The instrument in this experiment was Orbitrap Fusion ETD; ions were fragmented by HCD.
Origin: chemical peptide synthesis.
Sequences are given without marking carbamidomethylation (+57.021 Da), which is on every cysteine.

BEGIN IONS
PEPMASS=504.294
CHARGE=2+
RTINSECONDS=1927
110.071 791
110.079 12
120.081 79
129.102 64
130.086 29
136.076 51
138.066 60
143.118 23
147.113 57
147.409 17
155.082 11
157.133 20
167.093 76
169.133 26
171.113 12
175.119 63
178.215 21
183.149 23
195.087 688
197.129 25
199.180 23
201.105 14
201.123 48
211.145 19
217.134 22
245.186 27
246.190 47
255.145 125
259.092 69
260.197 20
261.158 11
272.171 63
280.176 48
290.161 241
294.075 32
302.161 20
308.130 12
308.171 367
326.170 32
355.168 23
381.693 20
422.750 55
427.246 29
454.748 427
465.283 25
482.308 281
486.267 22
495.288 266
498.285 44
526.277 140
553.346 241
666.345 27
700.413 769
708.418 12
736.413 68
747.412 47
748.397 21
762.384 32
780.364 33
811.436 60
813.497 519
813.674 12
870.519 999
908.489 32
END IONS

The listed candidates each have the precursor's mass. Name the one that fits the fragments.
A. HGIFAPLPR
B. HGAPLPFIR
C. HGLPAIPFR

Choose A, HGIFAPLPR.

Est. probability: 99%
Ions assigned:
- 110.07: imm H
- 120.08: imm F
- 143.12: int. GI-CO
- 167.09: a2
- 171.11: int. GI
- 175.12: y1
- 183.15: int. PL-CO
- 195.09: b2
- 211.15: int. PL
- 255.15: y2-NH3
- 261.16: int. IF
- 272.17: y2
- 280.18: a3
- 290.16: b3-H2O
- 308.17: b3
- 427.25: y8-NH3++
- 465.28: y4-NH3
- 482.31: y4
- 495.29: prec-H2O++
- 498.29: a5
- 526.28: b5
- 553.35: y5
- 700.41: y6
- 708.42: a7
- 736.41: b7
- 813.50: y7
- 870.52: y8